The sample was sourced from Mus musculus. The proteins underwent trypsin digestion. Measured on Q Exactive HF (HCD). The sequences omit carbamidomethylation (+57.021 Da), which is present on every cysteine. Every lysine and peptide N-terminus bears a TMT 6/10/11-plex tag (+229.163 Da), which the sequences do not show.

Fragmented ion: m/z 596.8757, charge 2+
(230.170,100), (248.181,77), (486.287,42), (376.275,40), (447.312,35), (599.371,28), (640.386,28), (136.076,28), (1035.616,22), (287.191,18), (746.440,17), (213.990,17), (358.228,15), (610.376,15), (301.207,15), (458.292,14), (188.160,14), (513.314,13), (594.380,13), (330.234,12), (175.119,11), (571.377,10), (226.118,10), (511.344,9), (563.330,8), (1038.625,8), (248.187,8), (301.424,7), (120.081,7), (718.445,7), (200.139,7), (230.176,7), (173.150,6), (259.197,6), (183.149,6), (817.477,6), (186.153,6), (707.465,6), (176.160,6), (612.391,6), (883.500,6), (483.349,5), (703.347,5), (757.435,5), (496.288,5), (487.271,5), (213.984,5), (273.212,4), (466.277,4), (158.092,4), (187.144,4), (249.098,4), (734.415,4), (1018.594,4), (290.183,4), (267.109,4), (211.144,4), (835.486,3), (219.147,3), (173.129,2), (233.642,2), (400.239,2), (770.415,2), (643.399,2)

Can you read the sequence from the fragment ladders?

For the precursor at m/z 596.8757 in charge state 2+, the neutral mass is 1191.737 Da.

Take water plus a proton (19.018) as the start and read the y series from the C-terminus:
y1 376.275: +357.257 = K(+229.16)
y2 447.312: +71.037 = A
y3 594.380: +147.068 = F
y4 707.465: +113.085 = L/I
The last y ion falls 485.28 short of MH+, which corresponds to tentatively Q + Q, after taking off the terminal +229.16

Stepping through the b ions from the N-terminus, beginning from a proton (1.007):
b1 287.191: +286.184 = G with the terminal +229.16
b2 358.228: +71.037 = A
b3 486.287: +128.059 = Q
b4 599.371: +113.084 = L/I
b5 746.440: +147.069 = F
b6 817.477: +71.037 = A
Delta mass, final b ion to full peptide (MH+ minus water): 357.26 = K(+229.16)

For the matched peptide, GAQLFAK, the calculated mass is 1191.738 Da. Caveat: nothing in these steps tells L from I.

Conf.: firm, 99%
Identified fragments:
  230.170 tag ion
  486.287 b(3)
  376.275 y(1)
  447.312 y(2)
  599.371 b(4)
  287.191 b(1)
  746.440 b(5)
  358.228 b(2)
  458.292 a(3)
  594.380 y(3)
  330.234 a(2)
  571.377 a(4)
  120.081 imm F
  718.445 a(5)
  259.197 a(1)
  817.477 b(6)
  707.465 y(4)